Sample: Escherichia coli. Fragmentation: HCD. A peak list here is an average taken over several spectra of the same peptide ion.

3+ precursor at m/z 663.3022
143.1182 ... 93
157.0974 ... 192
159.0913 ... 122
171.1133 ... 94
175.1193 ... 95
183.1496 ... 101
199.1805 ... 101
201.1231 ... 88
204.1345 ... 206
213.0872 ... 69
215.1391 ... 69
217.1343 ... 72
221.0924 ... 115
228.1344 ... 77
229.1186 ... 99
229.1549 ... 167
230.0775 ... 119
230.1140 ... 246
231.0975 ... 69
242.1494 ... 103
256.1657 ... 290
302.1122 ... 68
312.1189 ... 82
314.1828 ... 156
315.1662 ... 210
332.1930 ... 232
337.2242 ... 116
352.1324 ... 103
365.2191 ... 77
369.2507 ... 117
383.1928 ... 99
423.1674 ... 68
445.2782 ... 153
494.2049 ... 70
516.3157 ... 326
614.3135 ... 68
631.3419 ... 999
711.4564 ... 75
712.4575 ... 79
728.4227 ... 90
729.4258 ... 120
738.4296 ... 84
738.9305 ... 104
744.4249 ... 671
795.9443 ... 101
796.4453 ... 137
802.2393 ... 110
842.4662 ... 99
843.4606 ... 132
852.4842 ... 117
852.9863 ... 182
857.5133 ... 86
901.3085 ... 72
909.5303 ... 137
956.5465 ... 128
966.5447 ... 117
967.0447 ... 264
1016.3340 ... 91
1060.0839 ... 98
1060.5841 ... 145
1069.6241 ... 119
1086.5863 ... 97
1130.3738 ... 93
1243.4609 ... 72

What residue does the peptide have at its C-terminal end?
The residue is lysine (K).

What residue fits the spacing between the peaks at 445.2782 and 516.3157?
The gap equals 71.0375 and corresponds to alanine (A), which has a residue mass of 71.0371.

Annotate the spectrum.
y2 204.1345; b2 221.0924; y3-H2O 314.1828; y3-NH3 315.1662; y3 332.1930; y4 445.2782; y5 516.3157; y6-NH3 614.3135; y6 631.3419; y7 744.4249; y8 857.5133; y10 1086.5863

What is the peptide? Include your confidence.
YGM(ox)AAC(cys)AVDNLIDALQGK
Confidence: 0.99
Also possible: -

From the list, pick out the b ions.
b2.

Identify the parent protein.
Glyoxylate/hydroxypyruvate reductase B (ghrB, P37666), residues 295 to 312.

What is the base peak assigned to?
The peak at m/z 631.3419 belongs to y6, i.e. the last 6 residues (DALQGK), charge 1+.